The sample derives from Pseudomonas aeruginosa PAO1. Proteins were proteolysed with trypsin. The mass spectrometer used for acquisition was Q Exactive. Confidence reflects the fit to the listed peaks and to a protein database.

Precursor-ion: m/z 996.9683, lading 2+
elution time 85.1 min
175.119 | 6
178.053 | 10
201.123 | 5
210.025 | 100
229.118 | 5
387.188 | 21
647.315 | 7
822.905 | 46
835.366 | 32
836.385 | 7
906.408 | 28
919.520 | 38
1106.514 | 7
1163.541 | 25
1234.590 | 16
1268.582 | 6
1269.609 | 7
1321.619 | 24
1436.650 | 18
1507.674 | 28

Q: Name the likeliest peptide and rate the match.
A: {"VTGEVADSAGSLAGMTAANDR": "confident, 99%"}

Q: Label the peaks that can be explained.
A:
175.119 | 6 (y1+)
178.053 | 10 (?)
201.123 | 5 (b2+)
210.025 | 100 (?)
229.118 | 5 (internal EV)
387.188 | 21 (b4+)
647.315 | 7 (y6+)
822.905 | 46 (?)
835.366 | 32 (y8+)
836.385 | 7 (?)
906.408 | 28 (y9+)
919.520 | 38 (?)
1106.514 | 7 (y11+)
1163.541 | 25 (y12+)
1234.590 | 16 (y13+)
1268.582 | 6 (?)
1269.609 | 7 (?)
1321.619 | 24 (y14+)
1436.650 | 18 (y15+)
1507.674 | 28 (y16+)